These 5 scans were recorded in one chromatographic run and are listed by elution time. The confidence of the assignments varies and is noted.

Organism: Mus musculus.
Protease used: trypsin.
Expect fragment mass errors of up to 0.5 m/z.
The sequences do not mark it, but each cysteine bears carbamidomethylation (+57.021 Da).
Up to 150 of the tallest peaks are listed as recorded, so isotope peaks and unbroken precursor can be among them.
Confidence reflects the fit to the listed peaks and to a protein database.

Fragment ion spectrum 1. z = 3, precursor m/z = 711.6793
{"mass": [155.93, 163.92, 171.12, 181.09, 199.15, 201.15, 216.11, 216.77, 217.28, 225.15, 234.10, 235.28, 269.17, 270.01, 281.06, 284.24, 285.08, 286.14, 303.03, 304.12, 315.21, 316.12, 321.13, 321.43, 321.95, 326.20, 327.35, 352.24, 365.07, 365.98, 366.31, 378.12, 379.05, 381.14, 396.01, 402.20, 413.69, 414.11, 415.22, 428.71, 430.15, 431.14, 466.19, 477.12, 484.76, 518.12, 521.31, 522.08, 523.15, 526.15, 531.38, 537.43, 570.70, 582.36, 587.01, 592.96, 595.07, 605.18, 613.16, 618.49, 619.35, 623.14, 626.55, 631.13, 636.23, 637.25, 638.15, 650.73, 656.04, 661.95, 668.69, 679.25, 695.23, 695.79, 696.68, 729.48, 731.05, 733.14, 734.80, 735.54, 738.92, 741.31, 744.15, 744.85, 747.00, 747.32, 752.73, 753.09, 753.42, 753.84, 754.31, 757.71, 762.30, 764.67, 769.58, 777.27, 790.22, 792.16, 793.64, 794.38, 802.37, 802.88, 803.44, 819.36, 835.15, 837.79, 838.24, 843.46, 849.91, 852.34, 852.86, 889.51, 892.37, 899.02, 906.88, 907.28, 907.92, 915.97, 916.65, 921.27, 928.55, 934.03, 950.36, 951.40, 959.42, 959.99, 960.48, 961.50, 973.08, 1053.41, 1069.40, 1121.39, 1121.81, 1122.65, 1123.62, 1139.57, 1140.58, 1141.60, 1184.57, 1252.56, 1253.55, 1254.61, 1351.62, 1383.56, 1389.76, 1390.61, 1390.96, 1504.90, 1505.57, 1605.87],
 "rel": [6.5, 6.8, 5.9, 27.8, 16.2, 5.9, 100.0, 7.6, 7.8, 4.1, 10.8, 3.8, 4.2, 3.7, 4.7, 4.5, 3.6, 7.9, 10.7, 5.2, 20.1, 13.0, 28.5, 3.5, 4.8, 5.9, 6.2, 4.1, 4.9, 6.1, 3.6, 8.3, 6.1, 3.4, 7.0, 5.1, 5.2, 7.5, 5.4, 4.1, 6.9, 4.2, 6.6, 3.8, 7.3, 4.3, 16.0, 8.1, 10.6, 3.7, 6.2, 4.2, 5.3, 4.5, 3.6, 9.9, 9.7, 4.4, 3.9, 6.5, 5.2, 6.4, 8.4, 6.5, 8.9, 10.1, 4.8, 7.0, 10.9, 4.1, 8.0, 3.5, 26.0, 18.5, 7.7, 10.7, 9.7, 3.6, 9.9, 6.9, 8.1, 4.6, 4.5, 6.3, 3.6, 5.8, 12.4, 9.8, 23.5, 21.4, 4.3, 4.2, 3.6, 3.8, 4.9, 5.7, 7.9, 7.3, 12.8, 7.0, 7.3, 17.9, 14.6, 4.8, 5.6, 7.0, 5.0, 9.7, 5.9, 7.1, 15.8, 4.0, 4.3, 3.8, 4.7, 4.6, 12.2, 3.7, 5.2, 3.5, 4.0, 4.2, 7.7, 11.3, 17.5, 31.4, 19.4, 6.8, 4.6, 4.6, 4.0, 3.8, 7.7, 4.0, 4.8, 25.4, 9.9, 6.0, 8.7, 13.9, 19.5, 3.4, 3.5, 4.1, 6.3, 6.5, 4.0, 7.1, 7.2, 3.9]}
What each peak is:
234.10,y2
321.13,y3
521.31,y5
636.23,y6
1139.57,y10
1252.56,y11
1389.76,y12
695.23,y12++
752.73,y13++
802.88,y14++
915.97,y16++
959.42,y17++
216.11,b2
315.21,b6++
747.32,y7-NH3
793.64,y14-H2O++
199.15,b2-NH3
286.14,b3-NH3
1140.58,y10 M+1
1390.61,y12 M+1
Proposed sequence: SQSQVVN(deam)HICSKQDSISSK
Confidence: 40%
Other possibilities: SQSQ(deam)VVNHICSKQDSISSK, 30%; SQ(deam)SQVVNHICSKQDSISSK, 10%
The site of the modification is ambiguous.
Organism: Mus musculus

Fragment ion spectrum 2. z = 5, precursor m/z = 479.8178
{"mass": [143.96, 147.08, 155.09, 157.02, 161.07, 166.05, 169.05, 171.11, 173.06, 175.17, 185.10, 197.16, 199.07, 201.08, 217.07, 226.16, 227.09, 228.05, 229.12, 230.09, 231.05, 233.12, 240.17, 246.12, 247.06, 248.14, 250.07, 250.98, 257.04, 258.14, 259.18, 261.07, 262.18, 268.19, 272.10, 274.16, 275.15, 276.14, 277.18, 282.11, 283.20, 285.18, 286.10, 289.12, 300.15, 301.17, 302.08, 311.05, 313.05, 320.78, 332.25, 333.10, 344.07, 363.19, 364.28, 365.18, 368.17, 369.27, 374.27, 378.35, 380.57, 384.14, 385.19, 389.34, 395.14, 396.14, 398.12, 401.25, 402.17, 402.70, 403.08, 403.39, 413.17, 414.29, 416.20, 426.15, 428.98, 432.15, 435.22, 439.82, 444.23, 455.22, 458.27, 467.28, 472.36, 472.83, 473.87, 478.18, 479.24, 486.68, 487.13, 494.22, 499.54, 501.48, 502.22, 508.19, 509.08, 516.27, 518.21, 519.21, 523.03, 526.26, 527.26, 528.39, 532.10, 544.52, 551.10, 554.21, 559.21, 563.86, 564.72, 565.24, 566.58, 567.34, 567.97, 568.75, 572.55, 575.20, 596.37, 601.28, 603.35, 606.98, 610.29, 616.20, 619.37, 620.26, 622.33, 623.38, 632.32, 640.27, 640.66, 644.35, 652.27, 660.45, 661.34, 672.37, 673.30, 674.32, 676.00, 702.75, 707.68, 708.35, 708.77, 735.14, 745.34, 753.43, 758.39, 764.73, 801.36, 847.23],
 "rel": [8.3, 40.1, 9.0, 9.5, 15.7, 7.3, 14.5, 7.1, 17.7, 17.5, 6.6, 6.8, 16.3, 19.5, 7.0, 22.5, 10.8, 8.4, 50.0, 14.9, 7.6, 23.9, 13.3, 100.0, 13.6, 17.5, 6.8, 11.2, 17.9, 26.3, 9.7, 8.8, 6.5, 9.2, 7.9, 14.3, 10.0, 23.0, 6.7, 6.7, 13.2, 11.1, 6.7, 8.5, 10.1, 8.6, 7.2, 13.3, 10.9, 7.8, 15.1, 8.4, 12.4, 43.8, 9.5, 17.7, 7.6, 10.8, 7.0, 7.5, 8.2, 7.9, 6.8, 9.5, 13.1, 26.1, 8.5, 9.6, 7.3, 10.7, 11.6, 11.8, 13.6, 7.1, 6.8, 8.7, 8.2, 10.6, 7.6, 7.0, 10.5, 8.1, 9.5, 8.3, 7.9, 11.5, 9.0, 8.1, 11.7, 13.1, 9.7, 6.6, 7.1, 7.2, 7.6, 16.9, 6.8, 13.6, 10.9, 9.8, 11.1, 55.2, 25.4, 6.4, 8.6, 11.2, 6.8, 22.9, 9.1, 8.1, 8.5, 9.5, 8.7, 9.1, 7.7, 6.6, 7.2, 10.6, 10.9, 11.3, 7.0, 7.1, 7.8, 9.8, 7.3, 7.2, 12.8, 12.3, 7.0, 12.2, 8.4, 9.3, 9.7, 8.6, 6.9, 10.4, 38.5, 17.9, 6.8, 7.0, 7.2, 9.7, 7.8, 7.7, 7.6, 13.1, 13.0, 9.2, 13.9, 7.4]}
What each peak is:
147.08,y1
276.14,y2
363.19,y3
526.26,y4
673.30,y5
801.36,y6
745.34,y13++
274.16,b2
258.14,y2-H2O
508.19,y4-H2O
384.14,b3-H2O
246.12,a2
374.27,a3
364.28,y3 M+1
509.08,y4-H2O M+1
527.26,y4 M+1
674.32,y5 M+1
Proposed sequence: CIQFHYGGCKGN(deam)GNKFYSEK
Confidence: 70%
Other possibilities: CIQ(deam)FHYGGCKGNGNKFYSEK, 10%; CIQFHYGGCKGNGN(deam)KFYSEK, 5%
The site of the modification is ambiguous.
Organism: Mus musculus

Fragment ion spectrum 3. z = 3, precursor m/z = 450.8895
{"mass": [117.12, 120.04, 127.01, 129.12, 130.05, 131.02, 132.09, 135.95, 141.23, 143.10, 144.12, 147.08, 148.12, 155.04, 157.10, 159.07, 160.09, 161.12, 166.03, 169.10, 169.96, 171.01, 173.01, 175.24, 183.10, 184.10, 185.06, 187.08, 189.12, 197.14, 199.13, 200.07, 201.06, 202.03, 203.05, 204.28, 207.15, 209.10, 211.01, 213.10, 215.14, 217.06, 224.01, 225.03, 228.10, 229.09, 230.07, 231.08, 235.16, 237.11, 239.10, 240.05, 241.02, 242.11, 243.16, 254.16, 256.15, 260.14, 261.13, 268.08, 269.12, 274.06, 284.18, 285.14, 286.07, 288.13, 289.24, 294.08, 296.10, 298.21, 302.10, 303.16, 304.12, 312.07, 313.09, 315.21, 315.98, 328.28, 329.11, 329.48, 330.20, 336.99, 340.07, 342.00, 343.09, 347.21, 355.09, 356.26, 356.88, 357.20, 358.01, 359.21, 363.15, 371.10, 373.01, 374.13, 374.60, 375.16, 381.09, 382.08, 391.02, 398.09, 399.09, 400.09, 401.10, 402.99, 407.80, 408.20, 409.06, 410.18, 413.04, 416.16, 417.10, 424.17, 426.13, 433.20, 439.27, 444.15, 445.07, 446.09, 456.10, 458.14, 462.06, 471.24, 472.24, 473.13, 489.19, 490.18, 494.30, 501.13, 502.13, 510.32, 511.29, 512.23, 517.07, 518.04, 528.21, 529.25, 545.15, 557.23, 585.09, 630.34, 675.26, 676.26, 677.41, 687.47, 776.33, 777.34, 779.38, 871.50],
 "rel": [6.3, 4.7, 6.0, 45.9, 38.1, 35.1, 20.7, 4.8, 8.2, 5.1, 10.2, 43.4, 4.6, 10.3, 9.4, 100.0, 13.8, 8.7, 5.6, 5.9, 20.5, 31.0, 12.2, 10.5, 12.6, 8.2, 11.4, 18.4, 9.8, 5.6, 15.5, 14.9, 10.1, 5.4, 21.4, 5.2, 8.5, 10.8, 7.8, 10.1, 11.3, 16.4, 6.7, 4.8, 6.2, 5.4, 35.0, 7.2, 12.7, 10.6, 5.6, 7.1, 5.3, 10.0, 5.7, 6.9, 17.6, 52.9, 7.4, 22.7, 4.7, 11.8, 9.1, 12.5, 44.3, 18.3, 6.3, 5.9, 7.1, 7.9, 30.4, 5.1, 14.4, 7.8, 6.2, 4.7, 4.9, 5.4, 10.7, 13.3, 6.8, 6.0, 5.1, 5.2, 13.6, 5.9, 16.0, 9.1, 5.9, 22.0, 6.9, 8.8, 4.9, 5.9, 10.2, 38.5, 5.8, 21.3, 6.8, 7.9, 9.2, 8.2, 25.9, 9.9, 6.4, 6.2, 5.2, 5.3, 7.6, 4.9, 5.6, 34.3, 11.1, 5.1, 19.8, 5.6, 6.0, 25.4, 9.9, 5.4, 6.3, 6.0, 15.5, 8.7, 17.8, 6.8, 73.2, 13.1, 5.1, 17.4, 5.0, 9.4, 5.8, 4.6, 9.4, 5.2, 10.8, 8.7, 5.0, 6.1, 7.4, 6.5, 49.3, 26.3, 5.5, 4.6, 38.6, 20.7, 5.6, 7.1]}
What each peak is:
147.08,y1
260.14,y2
374.13,y3
489.19,y4
675.26,y5
776.33,y6
274.06,b3
462.06,b5
288.13,b6++
129.12,y1-H2O
242.11,y2-H2O
471.24,y4-H2O
444.15,b5-H2O
445.07,b5-H2O M+1
490.18,y4 M+1
777.34,y6 M+1
Proposed sequence: ASDTSITWN(deam)NLK
Confidence: 90%
Other possibilities: ASDTSITWNN(deam)LK, 10%
The site of the modification is ambiguous.
Precursor mass error: +0.3 ppm | Intensity explained: 24%

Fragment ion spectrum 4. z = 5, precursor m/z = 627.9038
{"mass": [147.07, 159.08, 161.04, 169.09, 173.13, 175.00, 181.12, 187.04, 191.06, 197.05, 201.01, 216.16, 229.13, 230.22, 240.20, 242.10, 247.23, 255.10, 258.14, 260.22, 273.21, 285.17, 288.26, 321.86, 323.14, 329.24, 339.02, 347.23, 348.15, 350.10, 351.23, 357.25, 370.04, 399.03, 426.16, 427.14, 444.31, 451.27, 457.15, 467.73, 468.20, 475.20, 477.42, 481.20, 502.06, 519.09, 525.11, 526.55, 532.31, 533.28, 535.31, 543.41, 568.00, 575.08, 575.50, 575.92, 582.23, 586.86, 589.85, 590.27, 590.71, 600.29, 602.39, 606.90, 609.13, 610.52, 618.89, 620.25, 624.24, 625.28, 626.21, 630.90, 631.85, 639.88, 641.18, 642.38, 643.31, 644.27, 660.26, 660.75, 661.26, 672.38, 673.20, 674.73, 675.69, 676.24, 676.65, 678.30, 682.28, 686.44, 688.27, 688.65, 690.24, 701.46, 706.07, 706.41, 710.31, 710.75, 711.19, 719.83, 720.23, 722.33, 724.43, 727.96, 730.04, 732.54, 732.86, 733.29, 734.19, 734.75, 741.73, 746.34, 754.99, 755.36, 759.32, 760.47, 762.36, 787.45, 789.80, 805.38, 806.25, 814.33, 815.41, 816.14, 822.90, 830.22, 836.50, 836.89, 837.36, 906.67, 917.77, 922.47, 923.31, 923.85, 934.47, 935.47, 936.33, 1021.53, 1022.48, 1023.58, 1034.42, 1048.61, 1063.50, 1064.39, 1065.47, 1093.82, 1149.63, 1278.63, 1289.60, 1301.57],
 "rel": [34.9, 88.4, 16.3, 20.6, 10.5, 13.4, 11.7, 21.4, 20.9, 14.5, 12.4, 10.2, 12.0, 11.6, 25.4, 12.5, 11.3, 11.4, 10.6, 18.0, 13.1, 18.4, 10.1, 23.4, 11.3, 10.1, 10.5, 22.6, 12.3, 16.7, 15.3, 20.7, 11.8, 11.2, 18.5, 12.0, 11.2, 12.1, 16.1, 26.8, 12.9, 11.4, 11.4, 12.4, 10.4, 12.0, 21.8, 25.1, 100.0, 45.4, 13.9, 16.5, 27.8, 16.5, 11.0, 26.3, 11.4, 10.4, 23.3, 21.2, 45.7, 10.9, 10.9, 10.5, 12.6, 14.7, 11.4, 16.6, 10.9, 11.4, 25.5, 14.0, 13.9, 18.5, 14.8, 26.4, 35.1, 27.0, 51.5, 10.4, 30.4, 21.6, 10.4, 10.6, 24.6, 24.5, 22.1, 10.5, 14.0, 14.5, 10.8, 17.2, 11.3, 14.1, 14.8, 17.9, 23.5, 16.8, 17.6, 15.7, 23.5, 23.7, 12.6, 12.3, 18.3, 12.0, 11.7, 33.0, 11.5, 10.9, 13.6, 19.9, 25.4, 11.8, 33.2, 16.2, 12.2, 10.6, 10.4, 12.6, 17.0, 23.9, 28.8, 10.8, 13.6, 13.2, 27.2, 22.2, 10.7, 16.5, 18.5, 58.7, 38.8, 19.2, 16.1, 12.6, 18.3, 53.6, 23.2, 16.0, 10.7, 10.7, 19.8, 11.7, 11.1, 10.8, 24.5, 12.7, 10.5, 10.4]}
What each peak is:
147.07,y1
260.22,y2
347.23,y3
475.20,y4
532.31,y5
660.26,y6
759.32,y7
922.47,y8
1021.53,y9
1149.63,y10
1278.63,y11
535.31,b4
672.38,b5
934.47,b7
1063.50,b8
754.99,b13++
836.50,b14++
643.31,y6-NH3
159.08,immonium W
533.28,y5 M+1
673.20,b5 M+1
760.47,y7 M+1
923.31,y8 M+1
1022.48,y9 M+1
1064.39,b8 M+1
Proposed sequence: KCVFHYVEN(deam)GDSAYWEKVYVQGQSLK
Confidence: 95%
Other possibilities: none
Precursor mass error: +0.6 ppm | Intensity explained: 29% | Organism: Mus musculus

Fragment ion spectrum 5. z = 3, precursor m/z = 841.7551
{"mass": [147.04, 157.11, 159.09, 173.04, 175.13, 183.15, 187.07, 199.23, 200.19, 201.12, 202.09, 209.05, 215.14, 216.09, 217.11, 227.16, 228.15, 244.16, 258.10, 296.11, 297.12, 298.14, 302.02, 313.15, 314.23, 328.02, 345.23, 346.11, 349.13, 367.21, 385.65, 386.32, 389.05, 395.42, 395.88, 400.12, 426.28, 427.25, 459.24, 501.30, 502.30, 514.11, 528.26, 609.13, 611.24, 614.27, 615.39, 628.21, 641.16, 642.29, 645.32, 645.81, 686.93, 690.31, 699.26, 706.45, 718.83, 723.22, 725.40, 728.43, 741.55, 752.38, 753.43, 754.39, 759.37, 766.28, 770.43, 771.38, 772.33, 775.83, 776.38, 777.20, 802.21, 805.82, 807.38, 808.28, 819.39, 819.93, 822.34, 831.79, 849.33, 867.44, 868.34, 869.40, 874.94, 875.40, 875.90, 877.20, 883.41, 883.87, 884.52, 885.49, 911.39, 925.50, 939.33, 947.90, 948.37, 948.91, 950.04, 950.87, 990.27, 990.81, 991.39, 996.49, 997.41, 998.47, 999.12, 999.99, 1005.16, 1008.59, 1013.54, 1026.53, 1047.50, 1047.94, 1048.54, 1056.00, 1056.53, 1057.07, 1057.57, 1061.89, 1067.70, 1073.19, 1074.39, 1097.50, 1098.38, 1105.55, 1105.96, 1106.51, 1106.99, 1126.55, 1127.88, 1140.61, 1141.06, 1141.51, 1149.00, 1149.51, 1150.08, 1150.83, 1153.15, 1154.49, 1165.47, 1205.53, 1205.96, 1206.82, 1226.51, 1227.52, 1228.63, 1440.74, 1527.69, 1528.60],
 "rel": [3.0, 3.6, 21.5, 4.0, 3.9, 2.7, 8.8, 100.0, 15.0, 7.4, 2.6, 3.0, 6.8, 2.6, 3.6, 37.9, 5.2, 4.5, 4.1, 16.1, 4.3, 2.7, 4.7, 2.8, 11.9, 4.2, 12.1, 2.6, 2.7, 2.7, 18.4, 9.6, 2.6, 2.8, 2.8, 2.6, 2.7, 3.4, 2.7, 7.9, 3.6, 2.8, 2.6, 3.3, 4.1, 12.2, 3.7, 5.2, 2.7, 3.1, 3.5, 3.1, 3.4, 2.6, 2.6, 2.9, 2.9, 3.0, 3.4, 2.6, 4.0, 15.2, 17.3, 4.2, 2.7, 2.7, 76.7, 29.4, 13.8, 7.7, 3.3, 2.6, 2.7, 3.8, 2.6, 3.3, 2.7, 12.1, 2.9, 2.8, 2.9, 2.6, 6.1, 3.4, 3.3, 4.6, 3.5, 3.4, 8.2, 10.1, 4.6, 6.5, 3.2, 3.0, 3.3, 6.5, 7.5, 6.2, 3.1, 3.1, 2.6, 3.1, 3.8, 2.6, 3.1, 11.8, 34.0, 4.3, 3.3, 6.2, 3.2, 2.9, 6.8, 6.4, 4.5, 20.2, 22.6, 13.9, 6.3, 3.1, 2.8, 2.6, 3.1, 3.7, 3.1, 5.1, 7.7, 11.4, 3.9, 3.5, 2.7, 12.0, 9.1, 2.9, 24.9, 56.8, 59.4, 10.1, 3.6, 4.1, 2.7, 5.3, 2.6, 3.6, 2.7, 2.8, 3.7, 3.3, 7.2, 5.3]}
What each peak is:
175.13,y1
345.23,y3
501.30,y4
770.43,y7
385.65,y7++
885.49,y8
1013.54,y9
1126.55,y10
883.87,y15++
998.47,y17++
1056.00,y18++
1149.51,y20++
227.16,b2
314.23,b3
528.26,b5
752.38,y7-H2O
753.43,y7-NH3
296.11,b3-H2O
199.23,a2
502.30,y4 M+1
754.39,y7-NH3 M+1
771.38,y7 M+1
Proposed sequence: LISVDTEQSNFYLQN(deam)GPDRIGR
Confidence: 95%
Other possibilities: none
Precursor mass error: +1.3 ppm | Intensity explained: 40% | Organism: Mus musculus